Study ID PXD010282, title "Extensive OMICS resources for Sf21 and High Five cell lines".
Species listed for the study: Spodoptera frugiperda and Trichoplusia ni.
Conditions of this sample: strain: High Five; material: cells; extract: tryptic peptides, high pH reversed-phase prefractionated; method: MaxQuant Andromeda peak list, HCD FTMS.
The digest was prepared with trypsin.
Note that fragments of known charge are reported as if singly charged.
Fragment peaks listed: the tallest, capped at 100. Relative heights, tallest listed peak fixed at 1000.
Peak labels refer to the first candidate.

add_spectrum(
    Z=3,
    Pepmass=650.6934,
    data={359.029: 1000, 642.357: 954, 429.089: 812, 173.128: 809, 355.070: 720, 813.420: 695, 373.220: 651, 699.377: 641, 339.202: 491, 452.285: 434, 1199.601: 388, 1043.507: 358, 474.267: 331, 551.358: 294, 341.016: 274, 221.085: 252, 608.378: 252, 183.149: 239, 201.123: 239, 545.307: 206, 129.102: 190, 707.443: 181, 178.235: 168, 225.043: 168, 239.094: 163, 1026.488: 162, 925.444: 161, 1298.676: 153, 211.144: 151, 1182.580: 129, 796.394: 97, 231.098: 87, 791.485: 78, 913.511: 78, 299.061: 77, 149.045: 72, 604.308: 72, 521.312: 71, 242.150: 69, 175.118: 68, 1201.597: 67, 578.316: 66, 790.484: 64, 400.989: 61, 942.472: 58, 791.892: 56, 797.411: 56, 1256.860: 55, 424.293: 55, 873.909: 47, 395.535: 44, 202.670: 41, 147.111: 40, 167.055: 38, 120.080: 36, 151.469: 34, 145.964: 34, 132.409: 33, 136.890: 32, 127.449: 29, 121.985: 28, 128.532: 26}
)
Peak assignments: y1 +R at 175.118, y3 +PT at 373.220, y4 +T at 474.267, y5 +A at 545.307, y6 +P at 642.357, y7 +G at 699.377, y8 +N at 813.420, y9 +E at 942.472, y10 +T at 1043.507, y12 +GV at 1199.601, y13 +V at 1298.676, b2 +TV at 201.123, y8-NH3 at 796.394, y9-NH3 at 925.444, y10-NH3 at 1026.488, y12-NH3 at 1182.580, b5-H2O at 521.312, b8-H2O at 790.484, a2 at 173.128, int PI-CO at 183.149, int PI at 211.144, int TE at 231.098, int IQ at 242.150, int PIQ at 339.202, int PIQL at 452.285, int PIQLV at 551.358, int PIQLVG at 608.378
Candidate peptides: {"TVPIQLVGVTENGPATPTR": "99%"}
Formula: C85H144N24O28
Intensity explained: 61%
Bonds covered: 12 of 18
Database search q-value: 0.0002
Order taken from the database: T1-V2, P3-L6, G8-V9, P17-T18